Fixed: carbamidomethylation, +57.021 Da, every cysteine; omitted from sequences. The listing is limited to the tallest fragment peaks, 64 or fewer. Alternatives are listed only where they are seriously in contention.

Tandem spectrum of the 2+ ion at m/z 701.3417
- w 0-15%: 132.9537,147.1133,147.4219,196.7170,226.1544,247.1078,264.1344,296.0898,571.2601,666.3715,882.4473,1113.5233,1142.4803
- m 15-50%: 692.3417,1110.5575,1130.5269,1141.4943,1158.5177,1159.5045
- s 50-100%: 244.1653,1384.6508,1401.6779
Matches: {"QYDITDREHPK": "almost certain"}
Modifications: none | Molecular formula: C60H92N18O21 | Share of listed intensity explained: 66% | Cleavages seen: 5 of 10 | Taxon: Trichoplusia ni | Precursor neutral mass: 1400.669 Da
Labelled peaks:
mz,ion
147.1133,y1
226.1544,y2-H2O
244.1653,y2
264.1344,a2
666.3715,y5
692.3417,prec-H2O 2+
882.4473,y7
1110.5575,y9
1130.5269,a9
1141.4943,b9-NH3
1158.5177,b9
1401.6779,prec

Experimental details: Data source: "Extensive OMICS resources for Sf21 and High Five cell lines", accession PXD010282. Organisms in this study: Spodoptera frugiperda and Trichoplusia ni. Experimental condition: strain: High Five; material: cells; extract: tryptic peptides, high pH reversed-phase prefractionated; method: MaxQuant Andromeda peak list, HCD FTMS. Protease for the digest: trypsin. Charge deconvolution was applied to those fragments whose charge was readable.